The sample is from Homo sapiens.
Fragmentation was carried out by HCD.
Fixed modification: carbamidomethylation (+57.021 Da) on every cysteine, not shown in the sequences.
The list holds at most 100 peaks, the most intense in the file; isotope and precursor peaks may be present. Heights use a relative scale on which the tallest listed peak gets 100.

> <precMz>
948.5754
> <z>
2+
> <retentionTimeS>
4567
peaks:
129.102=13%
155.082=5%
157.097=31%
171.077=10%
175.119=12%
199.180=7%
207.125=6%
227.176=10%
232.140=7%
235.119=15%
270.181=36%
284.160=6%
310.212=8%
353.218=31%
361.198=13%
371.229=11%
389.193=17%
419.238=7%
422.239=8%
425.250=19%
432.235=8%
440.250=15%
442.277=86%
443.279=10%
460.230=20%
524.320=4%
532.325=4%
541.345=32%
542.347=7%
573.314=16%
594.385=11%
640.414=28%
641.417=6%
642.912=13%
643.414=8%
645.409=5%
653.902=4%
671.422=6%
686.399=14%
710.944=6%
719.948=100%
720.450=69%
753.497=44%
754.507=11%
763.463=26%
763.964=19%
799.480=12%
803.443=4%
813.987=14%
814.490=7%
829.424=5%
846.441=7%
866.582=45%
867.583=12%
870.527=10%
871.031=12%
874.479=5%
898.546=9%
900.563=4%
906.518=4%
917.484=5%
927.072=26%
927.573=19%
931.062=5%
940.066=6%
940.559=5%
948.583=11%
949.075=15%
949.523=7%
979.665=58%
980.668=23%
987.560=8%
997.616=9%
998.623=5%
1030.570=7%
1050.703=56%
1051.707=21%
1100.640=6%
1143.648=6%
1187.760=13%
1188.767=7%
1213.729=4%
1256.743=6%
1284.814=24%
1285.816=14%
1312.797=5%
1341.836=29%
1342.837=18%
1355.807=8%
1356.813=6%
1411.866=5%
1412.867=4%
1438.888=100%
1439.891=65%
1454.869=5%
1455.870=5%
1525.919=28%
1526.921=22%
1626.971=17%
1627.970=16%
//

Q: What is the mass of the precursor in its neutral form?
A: Computed: 1895.136 Da. Method: (m/z − 1.00728) × 2.

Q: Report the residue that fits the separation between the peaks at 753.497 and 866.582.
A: Between the peaks lies a gap of 113.085, matching leucine or isoleucine (L/I), for which the residue mass is 113.084.

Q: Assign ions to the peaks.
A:
129.102	a1
155.082	int. PG
157.097	b1
175.119	y1
199.180	int. LL-CO
207.125	int. PH-CO
227.176	int. LL
232.140	y2
235.119	int. PH
270.181	b2
310.212	int. VPL
353.218	b3-H2O
371.229	b3
389.193	int. PGPH
419.238	int. PHAL
425.250	y4-NH3
440.250	b4-H2O
442.277	y4
443.279	y4 isotope
460.230	int. PGPHA
524.320	y5-NH3
532.325	int. PHALL
541.345	y5
542.347	y5 isotope
573.314	int. PGPHAL
594.385	y11 2+
640.414	y6
641.417	y6 isotope
642.912	y12 2+
643.414	y12 2+ isotope
645.409	int. PHALLL
671.422	y13 2+
719.948	y14 2+
720.450	y14 2+ isotope
753.497	y7
754.507	y7 isotope
763.463	y15 2+
763.964	y15 2+ isotope
813.987	y16 2+
814.490	y16 2+ isotope
846.441	b8
866.582	y8
867.583	y8 isotope
870.527	y17 2+
871.031	y17 2+ isotope
917.484	b9
940.066	prec-NH3 2+
979.665	y9
980.668	y9 isotope
1030.570	b10
1050.703	y10
1051.707	y10 isotope
1143.648	b11
1187.760	y11
1188.767	y11 isotope
1256.743	b12
1284.814	y12
1285.816	y12 isotope
1341.836	y13
1342.837	y13 isotope
1355.807	b13
1356.813	b13 isotope
1438.888	y14
1439.891	y14 isotope
1454.869	b14
1455.870	b14 isotope
1525.919	y15
1526.921	y15 isotope
1626.971	y16
1627.970	y16 isotope

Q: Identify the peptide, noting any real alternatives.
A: (+43.01)-LLTSPGPHALLLVVPLGR
Estimated confidence: 99%

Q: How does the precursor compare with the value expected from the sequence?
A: Calc. m/z 948.5751, error +0.3 ppm.

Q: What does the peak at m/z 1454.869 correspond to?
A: m/z 1454.869 = b14; the first 14 residues (LLTSPGPHALLLVV), charge 1+.